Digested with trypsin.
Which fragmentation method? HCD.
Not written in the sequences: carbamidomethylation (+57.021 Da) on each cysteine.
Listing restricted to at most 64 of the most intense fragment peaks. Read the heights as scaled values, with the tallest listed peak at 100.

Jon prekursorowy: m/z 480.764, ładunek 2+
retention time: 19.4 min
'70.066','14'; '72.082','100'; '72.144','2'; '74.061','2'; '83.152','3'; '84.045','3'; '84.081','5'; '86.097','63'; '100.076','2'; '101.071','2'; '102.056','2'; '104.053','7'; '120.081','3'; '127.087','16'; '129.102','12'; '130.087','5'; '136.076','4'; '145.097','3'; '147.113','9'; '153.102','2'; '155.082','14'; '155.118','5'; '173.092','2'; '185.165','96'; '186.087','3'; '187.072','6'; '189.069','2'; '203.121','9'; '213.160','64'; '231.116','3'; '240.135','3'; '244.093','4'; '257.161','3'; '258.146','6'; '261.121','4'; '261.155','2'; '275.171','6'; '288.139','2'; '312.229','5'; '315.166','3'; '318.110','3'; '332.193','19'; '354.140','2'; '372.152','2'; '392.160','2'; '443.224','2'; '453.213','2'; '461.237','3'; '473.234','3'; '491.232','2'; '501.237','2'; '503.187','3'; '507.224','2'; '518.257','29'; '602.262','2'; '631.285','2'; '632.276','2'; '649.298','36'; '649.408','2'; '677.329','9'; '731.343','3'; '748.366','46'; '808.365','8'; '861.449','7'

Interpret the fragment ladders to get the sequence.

With m/z 480.764 and charge 2+, the precursor has a neutral mass of 959.513 Da.

y ions read from the C-terminal end; the starting point is water plus a proton (19.018):
y1 147.113: +128.095 = K
y2 275.171: +128.058 = Q
y3 332.193: +57.022 = G
y4 461.237: +129.044 = E
y5 518.257: +57.020 = G
y6 649.298: +131.041 = M
y7 748.366: +99.068 = V
y8 861.449: +113.083 = L/I
The last y ion falls 99.07 short of MH+, which corresponds to V

The b series goes from the N-terminus, and its starting value is a proton (1.007):
b2 213.160: +212.153 = a gap that may be L/I + V (this step gives no order)
b3 312.229: +99.069 = V

matched_peptide = VLVMGEGQK; calculated_mass = 959.511 Da. The masses do not tell L from I, so that choice is not read from the ladders.

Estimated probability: 0.99
Peaks accounted for: Imm-V 72.082; Imm-E-H2O 84.045; Imm-K-NH3 84.081; Imm-L/I 86.097; Imm-Q 101.071; Imm-E 102.056; Imm-M 104.053; y1-H2O 129.102; y1-NH3 130.087; y1 147.113; a2 185.165; internal-GQ 186.087; internal-GE 187.072; internal-MG 189.069; internal-VM-CO 203.121; b2 213.160; internal-VM 231.116; internal-GEG 244.093; y2-H2O 257.161; y2-NH3 258.146; y2 275.171; internal-VMG 288.139; b3 312.229; y3-NH3 315.166; internal-MGE 318.110; y3 332.193; internal-GEGQ 372.152; y4-H2O 443.224; y4 461.237; y5 518.257; y6-H2O 631.285; y6-NH3 632.276; y6 649.298; y7-NH3 731.343; y7 748.366; y8 861.449